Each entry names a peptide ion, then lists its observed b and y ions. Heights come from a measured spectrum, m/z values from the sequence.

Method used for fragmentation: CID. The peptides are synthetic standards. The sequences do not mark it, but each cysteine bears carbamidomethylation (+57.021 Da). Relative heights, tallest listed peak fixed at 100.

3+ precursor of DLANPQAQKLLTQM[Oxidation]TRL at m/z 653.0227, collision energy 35
195.129 1 y(3)^2
229.118 11 b(2)
288.203 2 y(2)
300.155 7 b(3)
332.676 1 y(5)^2
383.200 4 y(6)^2
389.251 5 y(3)
414.198 11 b(4)
439.742 2 y(7)^2
483.754 1 b(9)^2
496.284 1 y(8)^2
511.251 1 b(5)
536.286 6 y(4)
540.296 10 b(10)^2
560.331 6 y(9)^2
596.838 19 b(11)^2
624.361 13 y(10)^2
639.310 5 b(6)
647.362 1 b(12)^2
659.879 1 y(11)^2
664.345 5 y(5)
710.347 1 b(7)
711.391 3 b(13)^2
723.909 4 y(12)^2
765.392 21 y(6)
772.435 100 y(13)^2
784.909 4 b(14)^2
829.456 50 y(14)^2
835.433 3 b(15)^2
838.405 3 b(8)
864.975 79 y(15)^2
878.476 6 y(7)
913.483 12 b(16)^2
921.517 1 y(16)^2
966.500 1 b(9)
991.560 2 y(8)
1079.584 2 b(10)
1119.655 1 y(9)
1192.668 1 b(11)
1293.716 1 b(12)
1318.751 1 y(11)

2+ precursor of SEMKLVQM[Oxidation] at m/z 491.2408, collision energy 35
166.053 36 y(1)
217.082 43 b(2)
294.112 49 y(2)
295.154 6 b(5)^2
348.122 8 b(3)
383.204 8 y(6)^2
393.180 17 y(3)
408.718 8 b(7)^2
447.725 5 y(7)^2
476.217 14 b(4)
506.264 11 y(4)
589.301 18 b(5)
634.359 25 y(5)
688.370 100 b(6)
765.400 80 y(6)
816.428 80 b(7)
894.442 1 y(7)

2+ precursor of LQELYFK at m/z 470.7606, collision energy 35
147.113 2 y(1)
242.150 40 b(2)
285.668 1 y(4)^2
294.181 9 y(2)
371.193 9 b(3)
414.219 9 y(6)^2
457.245 11 y(3)
484.277 3 b(4)
570.329 17 y(4)
647.340 3 b(5)
699.371 100 y(5)
794.408 3 b(6)
827.430 16 y(6)

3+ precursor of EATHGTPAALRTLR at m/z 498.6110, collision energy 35
175.119 2 y(1)
195.129 1 y(3)^2
201.087 1 b(2)
220.100 1 b(4)^2
273.180 1 y(4)^2
288.203 1 y(2)
302.135 1 b(3)
329.722 1 y(5)^2
347.661 1 b(7)^2
383.180 1 b(8)^2
389.251 1 y(3)
400.759 1 y(7)^2
439.194 3 b(4)
449.285 19 y(8)^2
475.241 1 b(10)^2
496.215 1 b(5)
499.809 3 y(9)^2
528.320 100 y(10)^2
545.352 1 y(4)
553.291 1 b(11)^2
596.849 14 y(11)^2
597.263 11 b(6)
603.815 1 b(12)^2
647.373 9 y(12)^2
658.436 1 y(5)
660.357 2 b(13)^2
682.891 1 y(13)^2
729.473 1 y(6)
765.353 1 b(8)
800.510 1 y(7)
836.390 1 b(9)
897.563 1 y(8)
949.474 1 b(10)
998.611 1 y(9)

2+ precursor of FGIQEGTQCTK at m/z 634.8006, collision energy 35
205.097 7 b(2)
248.160 7 y(2)
318.181 16 b(3)
319.152 3 y(5)^2
347.663 1 y(6)^2
408.191 33 y(3)
412.184 1 y(7)^2
446.240 21 b(4)
476.214 18 y(8)^2
532.756 26 y(9)^2
536.250 18 y(4)
561.266 5 y(10)^2
575.282 28 b(5)
694.319 100 y(6)
733.352 5 b(7)
823.361 83 y(7)
861.410 10 b(8)
951.420 51 y(8)
1021.441 6 b(9)
1064.504 1 y(9)
1121.526 8 y(10)
1122.488 12 b(10)

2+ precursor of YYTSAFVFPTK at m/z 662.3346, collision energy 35
248.160 4 y(2)
296.179 1 y(5)^2
327.134 37 b(2)
345.213 59 y(3)
405.231 3 y(7)^2
428.182 16 b(3)
448.747 1 y(8)^2
492.282 80 y(4)
499.271 3 y(9)^2
515.214 3 b(4)
580.803 3 y(10)^2
586.251 24 b(5)
591.350 28 y(5)
733.319 10 b(6)
738.419 71 y(6)
809.456 20 y(7)
832.388 30 b(7)
896.488 32 y(8)
979.456 31 b(8)
997.535 100 y(9)
1076.509 1 b(9)
1160.599 3 y(10)
1177.556 3 b(10)